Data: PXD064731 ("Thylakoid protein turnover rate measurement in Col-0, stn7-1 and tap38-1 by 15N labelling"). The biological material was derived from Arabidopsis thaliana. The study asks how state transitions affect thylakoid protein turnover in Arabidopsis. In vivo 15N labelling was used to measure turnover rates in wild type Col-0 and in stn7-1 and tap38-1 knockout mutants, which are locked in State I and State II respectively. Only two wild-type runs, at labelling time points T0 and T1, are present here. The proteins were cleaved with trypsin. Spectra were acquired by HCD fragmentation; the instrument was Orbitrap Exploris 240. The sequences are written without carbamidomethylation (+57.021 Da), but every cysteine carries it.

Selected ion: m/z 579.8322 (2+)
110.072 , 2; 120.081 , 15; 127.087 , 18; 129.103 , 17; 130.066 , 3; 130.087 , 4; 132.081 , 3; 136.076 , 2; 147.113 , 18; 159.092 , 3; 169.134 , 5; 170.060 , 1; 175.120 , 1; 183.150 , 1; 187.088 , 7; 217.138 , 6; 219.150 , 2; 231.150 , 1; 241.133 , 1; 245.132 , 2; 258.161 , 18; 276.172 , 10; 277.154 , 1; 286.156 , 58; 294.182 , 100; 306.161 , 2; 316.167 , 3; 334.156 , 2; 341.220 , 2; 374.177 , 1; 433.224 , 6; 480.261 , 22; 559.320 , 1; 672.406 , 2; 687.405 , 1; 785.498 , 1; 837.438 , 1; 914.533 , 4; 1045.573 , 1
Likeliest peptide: IMELINNIAK
Confidence: probable, 90%
Mods: none | Calculated monoisotopic mass: 1157.6478 Da | Error: +1.7 ppm | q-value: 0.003 | Protein: ATP synthase subunit beta, chloroplastic (atpB, P19366) | Species: Arabidopsis thaliana | Measured neutral mass: 1157.650 Da
What each peak is: y1-H2O+ (129.103), y1-NH3+ (130.087), y1+ (147.113), a2+ (217.138), b2+ (245.132), b3+ (374.177), y5+ (559.320), y6+ (672.406), y7+ (785.498), y8+ (914.533), y9+ (1045.573)